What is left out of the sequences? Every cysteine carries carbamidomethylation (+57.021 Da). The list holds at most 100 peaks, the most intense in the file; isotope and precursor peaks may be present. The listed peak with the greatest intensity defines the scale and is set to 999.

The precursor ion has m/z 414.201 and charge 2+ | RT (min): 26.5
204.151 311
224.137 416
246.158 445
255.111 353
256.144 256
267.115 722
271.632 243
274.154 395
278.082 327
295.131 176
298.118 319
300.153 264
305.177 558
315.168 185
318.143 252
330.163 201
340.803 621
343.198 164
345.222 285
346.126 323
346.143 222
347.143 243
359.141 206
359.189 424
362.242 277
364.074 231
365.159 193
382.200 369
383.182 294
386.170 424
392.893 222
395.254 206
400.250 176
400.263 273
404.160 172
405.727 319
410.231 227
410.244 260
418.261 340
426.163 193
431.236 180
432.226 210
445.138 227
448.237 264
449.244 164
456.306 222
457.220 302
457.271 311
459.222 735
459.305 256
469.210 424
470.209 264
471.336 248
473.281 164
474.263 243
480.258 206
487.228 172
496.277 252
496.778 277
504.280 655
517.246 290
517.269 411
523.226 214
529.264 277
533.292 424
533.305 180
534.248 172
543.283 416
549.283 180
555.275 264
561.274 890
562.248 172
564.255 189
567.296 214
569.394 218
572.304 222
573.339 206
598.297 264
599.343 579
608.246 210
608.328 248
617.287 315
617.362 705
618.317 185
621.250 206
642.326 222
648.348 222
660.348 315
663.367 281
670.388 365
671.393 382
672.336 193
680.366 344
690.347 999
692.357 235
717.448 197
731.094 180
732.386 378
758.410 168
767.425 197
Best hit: M[Oxidation]FDLTGK (90%)
Formula: C36H58N8O12S | Bonds covered: 4 of 6 | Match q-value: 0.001 | Protein's organism: Caulobacter vibrioides | Precursor neutral mass: 826.387 Da
Peak labels:
| m/z | ion |
|---|---|
| 267.115 | a2 |
| 305.177 | y3 |
| 382.200 | precursor-CH4SO++ |
| 400.250 | y4-H2O |
| 418.261 | y4 |
| 459.222 | b4-CH4SO |
| 523.226 | b4 |
| 533.292 | y5 |
| 680.366 | y6 |

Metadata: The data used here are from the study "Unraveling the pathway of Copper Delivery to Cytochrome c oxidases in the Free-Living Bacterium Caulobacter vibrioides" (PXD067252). Sample source (organism): Caulobacter vibrioides NA1000. Recorded for this sample: strain: NA1000; material: whole cells. The digestion used trypsin. Tandem mass spectra were obtained on timsTOF Pro.